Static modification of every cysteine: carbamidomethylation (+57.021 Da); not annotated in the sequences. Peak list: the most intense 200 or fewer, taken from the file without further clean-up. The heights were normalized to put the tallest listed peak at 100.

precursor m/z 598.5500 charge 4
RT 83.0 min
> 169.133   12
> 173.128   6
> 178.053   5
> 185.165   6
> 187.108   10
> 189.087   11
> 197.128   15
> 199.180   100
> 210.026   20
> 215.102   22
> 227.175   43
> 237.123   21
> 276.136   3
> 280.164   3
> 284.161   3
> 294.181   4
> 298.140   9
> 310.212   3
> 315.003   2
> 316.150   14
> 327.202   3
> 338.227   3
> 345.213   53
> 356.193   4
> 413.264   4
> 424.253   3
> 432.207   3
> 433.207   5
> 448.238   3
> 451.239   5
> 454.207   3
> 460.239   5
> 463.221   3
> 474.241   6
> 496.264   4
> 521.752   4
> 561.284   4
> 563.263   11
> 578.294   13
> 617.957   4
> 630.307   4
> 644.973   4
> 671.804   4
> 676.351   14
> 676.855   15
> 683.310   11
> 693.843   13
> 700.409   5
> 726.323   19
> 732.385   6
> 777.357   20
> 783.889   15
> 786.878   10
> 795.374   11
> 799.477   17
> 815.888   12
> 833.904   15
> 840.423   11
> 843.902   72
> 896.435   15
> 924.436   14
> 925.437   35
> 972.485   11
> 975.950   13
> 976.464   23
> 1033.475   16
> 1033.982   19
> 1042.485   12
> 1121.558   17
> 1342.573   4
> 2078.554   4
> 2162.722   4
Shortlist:
  IIVDTYGGWGAHGGGAFSGKDPTK, 0.90
Chemical formula: C108H159N29O33
Theoretical neutral mass: 2390.1655 Da
Matched intensity: 51%
Cleavages seen: 11 of 23
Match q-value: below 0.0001
Order not fixed by the main ion series: G10-H12, G13-F17, S18-K20, P22-K24
Peak identities: 199.180 a2; 843.902 y18^2; 345.213 y3; 227.175 b2; 925.437 y19^2; 215.102 int. VD; 1033.982 y21^2 iso1; 1121.558 y12; 1033.475 y21^2; 316.150 int. VDT; 693.843 y15^2; 975.950 y20^2; 187.108 int. VD-CO; 786.878 y16^2; 298.140 int. VDT-H2O; 732.385 y7; 460.239 y4; 561.284 y12^2; 276.136 int. GAF; 327.202 y3-H2O

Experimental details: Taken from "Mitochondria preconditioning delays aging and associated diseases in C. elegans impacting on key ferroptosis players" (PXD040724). The sample material stems from Caenorhabditis elegans. Sample details: material: whole worms; extract: tryptic digest of worm lysate. Digest: trypsin. MS/MS acquired on Q Exactive.